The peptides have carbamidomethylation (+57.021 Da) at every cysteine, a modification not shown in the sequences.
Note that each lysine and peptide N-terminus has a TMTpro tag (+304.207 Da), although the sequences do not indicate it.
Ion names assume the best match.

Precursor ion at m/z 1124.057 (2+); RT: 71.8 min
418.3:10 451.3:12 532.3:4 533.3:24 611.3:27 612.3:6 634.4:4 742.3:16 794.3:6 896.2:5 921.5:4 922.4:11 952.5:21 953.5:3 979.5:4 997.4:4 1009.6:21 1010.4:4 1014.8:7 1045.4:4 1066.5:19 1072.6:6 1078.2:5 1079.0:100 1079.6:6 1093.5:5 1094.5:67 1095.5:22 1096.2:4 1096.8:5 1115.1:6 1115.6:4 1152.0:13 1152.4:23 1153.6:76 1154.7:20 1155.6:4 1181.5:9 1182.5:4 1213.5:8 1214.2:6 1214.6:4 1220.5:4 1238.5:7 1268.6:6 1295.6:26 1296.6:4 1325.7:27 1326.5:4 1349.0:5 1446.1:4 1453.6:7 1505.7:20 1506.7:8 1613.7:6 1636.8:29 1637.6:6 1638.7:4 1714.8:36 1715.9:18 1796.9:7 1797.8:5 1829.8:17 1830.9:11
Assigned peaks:
ion	m/z
y1	451.3
y2	611.3
y3	742.3
y5	952.5
y6	1009.6
y7	1066.5
y8	1153.6
y9	1268.6
y10	1325.7
y11	1453.6
y12	1613.7
y13	1714.8
y14	1829.8
b1	418.3
b2	533.3
b3	634.4
b4	794.3
b5	922.4
b6	979.5
b7	1094.5
b8	1181.5
b9	1238.5
b10	1295.6
b12	1505.7
b13	1636.8
b14	1796.9
b9-H2O	1220.5
parent-H2O 2+	1115.1
y2 13C	612.3
y5 13C	953.5
y6 13C	1010.4
b7 13C	1095.5
y8 13C	1154.7
b8 13C	1182.5
b10 13C	1296.6
b12 13C	1506.7
b13 13C	1637.6
y13 13C	1715.9
b14 13C	1797.8
y14 13C	1830.9
Peptide candidates:
1. IDTCQGDSGGPLMCK [very strong]
Modified residues: only the fixed ones
Molecular formula: C80[13C]14H157N21[15N]4O31S3
Explained intensity: 73%
Backbone bonds with an ion: 13 of 14
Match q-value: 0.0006
Residues the ladder does not order: P11-L12

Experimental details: Taxonomy: Macaca mulatta. Recorded for this sample: run type: fraction series; material: seminal fluid; mixed conditions: pre-THC, moderate THC, heavy THC and post-discontinuation samples plus pooled reference. Digestion: trypsin. The instrument in this experiment was Orbitrap Fusion. Fragment masses are of low resolution, good to about 0.5 m/z.